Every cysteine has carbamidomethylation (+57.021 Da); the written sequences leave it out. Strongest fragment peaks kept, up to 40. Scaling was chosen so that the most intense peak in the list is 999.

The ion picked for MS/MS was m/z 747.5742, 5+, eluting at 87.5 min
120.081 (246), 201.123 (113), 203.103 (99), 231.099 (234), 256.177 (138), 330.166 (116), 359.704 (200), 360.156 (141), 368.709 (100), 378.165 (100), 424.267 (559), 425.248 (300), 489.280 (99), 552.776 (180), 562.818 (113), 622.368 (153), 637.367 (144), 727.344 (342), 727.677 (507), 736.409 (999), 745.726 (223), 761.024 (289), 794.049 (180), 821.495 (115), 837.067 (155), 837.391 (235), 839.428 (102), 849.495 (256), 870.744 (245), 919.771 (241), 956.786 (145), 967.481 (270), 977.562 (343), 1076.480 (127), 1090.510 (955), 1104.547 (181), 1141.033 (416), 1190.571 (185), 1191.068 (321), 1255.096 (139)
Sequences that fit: {"RVPAPTNLQFTEVTPESFRGTWDHGASDVSLYR": "90%"}
Elemental formula: C166H249N47O52
Precursor error: +1.6 ppm
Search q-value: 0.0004
Order not fixed by the main ion series: R1-V2, P3-A4, P5-T6, P15-D23, G25-A26, S27-D28, V29-R33
Fragment ions: 637.367 (y5), 839.428 (y7), 967.481 (y9), 1104.547 (y10), 552.776 (y10^2), 1090.510 (y19^2), 727.344 (y19^3), 1141.033 (y20^2), 761.024 (y20^3), 1190.571 (y21^2), 794.049 (y21^3), 1255.096 (y22^2), 837.067 (y22^3), 870.744 (y23^3), 919.771 (y24^3), 256.177 (b2), 424.267 (b4), 622.368 (b6), 736.409 (b7), 368.709 (b7^2), 849.495 (b8), 425.248 (b8^2), 977.562 (b9), 489.280 (b9^2), 562.818 (b10^2), 120.081 (b2-17^2), 359.704 (b7-18^2), 821.495 (a8), 201.123 (int(VT)), 203.103 (int(TE-28)), 231.099 (int(TE)), 330.166 (int(TEV)), 360.156 (int(FTE-18)), 378.165 (int(FTE)), 727.677 (y19^3 isotope), 1191.068 (y21^2 isotope)

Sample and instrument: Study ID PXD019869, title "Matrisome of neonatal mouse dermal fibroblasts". The biological material was derived from Mus musculus. Experimental condition: material: extracellular matrix deposited by neonatal dermal fibroblasts; genotype: Spag17 heterozygous; extract: decellularized matrix, urea solubilized, deglycosylated, Lys-C/trypsin digest. The digesting enzyme was trypsin. Data acquired on LTQ Orbitrap Velos.